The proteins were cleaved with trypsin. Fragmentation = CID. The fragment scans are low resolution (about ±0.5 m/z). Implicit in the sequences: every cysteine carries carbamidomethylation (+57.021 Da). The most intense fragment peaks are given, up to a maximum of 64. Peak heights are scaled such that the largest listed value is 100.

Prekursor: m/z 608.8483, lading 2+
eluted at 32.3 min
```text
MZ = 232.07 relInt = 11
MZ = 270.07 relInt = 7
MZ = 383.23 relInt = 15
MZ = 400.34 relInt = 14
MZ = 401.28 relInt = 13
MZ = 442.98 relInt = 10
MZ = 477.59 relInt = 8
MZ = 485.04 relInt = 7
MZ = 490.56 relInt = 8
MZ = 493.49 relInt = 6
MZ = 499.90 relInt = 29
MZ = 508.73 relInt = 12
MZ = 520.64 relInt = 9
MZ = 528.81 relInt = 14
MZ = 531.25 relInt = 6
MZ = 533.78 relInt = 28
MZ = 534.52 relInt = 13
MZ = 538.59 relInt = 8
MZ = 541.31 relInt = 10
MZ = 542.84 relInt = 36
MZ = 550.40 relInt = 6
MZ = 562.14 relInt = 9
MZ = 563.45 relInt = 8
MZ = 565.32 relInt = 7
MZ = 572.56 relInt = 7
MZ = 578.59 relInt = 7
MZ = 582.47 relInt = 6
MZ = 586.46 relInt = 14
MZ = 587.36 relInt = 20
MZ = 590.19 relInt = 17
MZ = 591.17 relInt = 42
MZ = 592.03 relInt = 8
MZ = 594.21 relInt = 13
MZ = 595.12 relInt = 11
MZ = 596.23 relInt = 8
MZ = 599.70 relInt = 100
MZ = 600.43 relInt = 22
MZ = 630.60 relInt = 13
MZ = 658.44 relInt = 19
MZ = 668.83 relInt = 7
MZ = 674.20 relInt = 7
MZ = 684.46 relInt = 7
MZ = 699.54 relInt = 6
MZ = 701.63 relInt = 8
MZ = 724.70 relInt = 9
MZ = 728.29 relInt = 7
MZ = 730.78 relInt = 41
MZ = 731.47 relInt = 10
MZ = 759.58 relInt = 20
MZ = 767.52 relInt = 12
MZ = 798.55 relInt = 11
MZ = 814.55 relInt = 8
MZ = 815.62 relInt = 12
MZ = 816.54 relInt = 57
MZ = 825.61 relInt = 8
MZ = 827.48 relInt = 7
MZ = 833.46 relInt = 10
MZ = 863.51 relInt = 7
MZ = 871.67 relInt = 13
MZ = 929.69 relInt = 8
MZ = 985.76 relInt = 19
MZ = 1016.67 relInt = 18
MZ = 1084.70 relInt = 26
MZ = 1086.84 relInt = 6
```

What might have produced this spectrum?
SISLGTAKINVN, 99%

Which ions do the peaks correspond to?
232.07 y2; 270.07 b3-H2O; 383.23 b4-H2O; 541.31 b6-H2O; 542.84 b11^2; 565.32 y11^2; 587.36 y5; 599.70 parent-H2O^2; 630.60 b7; 658.44 y6; 759.58 y7; 798.55 y8-H2O; 816.54 y8; 871.67 b9; 929.69 y9; 985.76 b10; 1016.67 y10; 1084.70 b11

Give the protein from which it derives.
Probable fructose-bisphosphate aldolase (fbaA, P13243), residues 222 to 233.

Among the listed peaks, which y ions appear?
y2, y5, y6, y7, y8, y9, y10 and y11.